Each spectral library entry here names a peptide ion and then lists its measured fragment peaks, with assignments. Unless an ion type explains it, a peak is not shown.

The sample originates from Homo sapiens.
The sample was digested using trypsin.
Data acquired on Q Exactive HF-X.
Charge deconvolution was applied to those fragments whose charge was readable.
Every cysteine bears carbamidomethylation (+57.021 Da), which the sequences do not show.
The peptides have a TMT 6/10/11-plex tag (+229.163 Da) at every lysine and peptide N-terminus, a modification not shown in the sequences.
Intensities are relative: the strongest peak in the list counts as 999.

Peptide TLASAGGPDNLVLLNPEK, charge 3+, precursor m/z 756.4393
230.171 999 cleaved tag
327.131 145 int PDN
376.277 270 y(1)
515.341 65 b(3)
521.330 154 y(7) 2+
602.373 429 b(4)
673.410 95 b(5)
716.417 107 y(4)
730.432 120 b(6)
787.454 190 b(7)
999.534 106 b(9)
1113.578 112 b(10)
1226.661 387 b(11)
Estimated confidence: 98%